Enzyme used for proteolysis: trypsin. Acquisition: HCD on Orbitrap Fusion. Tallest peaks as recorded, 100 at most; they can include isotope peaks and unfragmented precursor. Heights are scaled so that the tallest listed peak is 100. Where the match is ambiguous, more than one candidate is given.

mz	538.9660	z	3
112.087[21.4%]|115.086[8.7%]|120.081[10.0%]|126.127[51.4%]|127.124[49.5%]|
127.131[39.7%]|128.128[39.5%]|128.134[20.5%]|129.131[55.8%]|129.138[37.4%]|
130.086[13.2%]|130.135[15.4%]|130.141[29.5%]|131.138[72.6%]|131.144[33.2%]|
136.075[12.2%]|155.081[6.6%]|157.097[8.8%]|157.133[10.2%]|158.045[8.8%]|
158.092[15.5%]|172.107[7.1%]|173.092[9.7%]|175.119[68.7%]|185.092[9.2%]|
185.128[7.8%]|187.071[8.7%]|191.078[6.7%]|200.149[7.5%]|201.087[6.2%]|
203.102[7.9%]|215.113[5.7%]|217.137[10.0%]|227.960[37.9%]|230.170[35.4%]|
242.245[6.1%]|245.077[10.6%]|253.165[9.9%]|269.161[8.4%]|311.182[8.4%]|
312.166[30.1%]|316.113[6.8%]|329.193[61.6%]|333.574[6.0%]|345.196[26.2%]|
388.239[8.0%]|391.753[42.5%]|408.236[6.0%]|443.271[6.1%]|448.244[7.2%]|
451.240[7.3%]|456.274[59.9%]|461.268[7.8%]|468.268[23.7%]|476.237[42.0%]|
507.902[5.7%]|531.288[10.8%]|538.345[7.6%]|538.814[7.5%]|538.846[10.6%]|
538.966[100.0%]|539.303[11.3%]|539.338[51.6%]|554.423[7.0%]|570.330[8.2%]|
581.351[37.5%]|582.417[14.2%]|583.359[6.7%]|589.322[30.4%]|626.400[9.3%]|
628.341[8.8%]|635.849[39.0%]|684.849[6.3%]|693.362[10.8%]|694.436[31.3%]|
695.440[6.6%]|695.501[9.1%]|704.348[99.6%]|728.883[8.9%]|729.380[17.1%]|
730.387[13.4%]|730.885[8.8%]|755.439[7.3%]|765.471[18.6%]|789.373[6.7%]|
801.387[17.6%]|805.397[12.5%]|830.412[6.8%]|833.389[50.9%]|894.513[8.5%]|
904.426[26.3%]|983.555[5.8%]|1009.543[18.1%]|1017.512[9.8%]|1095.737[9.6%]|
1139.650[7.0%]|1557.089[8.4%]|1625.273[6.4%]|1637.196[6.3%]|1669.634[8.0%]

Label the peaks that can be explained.
175.119 y1 +R, 329.193 y3 +PG, 391.753 y7^2+, 456.274 y8^2+ +E, 1139.650 y10 +ID, 570.330 y10^2+, 635.849 y11^2+ +M, 345.196 b1 +(tmt)-D, 476.237 b2 +M, 589.322 b3 +I, 704.348 b4 +D, 833.389 b5 +E, 904.426 b6 +A, 1017.512 b7 +L, 158.092 y1-17, 215.113 y2-17, 311.182 y3-18, 312.166 y3-17, 468.268 y4-17, 581.351 y5-17, 694.436 y6-17, 765.471 y7-17, 894.513 y8-17, 1009.543 y9-17, 448.244 a2, 805.397 a5, 538.966 prec^3+, 155.081 PG internal, 157.133 AL-28 internal, 173.092 EA-28 internal, 185.128 AL internal, 201.087 EA internal, 245.077 DE internal, 316.113 DEA internal, 112.087 immonium R-17, 230.170 tag ion, 126.127 tag reporter, 127.124 tag reporter, 127.131 tag reporter, 128.128 tag reporter, 128.134 tag reporter, 129.131 tag reporter, 129.138 tag reporter, 130.135 tag reporter, 130.141 tag reporter, 131.138 tag reporter, 131.144 tag reporter, 539.303 prec^3+ M+1, 695.440 y6-17 M+1

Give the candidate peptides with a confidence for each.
{"(tmt)-DMIDEALLRPGR": 0.99}

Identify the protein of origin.
Vesicle-fusing ATPase 1 (comt, P46461), residues 377 to 388 (other genes whose proteins hold it: 1).